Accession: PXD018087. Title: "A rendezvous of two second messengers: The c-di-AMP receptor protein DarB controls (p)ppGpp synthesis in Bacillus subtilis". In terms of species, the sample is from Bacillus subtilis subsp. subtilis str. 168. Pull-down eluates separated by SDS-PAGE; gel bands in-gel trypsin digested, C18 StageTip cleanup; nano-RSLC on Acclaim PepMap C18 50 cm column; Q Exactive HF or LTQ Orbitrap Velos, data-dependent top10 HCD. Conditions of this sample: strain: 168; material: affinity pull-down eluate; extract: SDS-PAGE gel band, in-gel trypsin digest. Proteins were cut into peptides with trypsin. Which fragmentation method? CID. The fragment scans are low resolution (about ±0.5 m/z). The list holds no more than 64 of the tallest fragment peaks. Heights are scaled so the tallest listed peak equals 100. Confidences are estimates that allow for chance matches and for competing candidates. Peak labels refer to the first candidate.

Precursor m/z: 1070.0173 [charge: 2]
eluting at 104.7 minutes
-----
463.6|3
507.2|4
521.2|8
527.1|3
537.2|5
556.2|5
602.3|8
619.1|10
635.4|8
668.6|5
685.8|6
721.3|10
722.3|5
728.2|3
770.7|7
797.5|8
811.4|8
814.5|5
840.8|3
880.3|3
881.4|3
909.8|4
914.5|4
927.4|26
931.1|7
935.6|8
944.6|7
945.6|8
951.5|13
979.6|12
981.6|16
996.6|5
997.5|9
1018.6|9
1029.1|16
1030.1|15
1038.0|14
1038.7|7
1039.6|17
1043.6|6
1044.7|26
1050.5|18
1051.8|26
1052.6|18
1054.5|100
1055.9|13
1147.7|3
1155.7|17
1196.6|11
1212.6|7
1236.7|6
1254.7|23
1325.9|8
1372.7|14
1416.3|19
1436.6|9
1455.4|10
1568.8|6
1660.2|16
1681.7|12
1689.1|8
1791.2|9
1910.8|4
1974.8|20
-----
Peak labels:
| m/z | ion |
|---|---|
| 997.5 | y8 |
| 1054.5 | y9 +G |
| 1254.7 | y11 +TV |
| 1325.9 | y12 +A |
| 814.5 | b7 |
| 1236.7 | y11-H2O |
| 1436.6 | y13-H2O |
| 797.5 | b7-NH3 |
| 1974.8 | b18-H2O |
Peptide candidates:
  QSDQLLEATVGQFM[Oxidation]IEADK - probable, 85%
Modified residues: oxidation on M14; Elemental formula: C91H147N23O34S; Theoretical neutral mass: 2138.0202 Da; Precursor error: -0.0 ppm; Bond coverage: 4 of 18; Protein: Cyclic di-AMP receptor B (darB, O31698); Observed mass: 2138.020 Da; Residues whose order the peaks leave open: Q1-E7, T9-V10, Q12-K19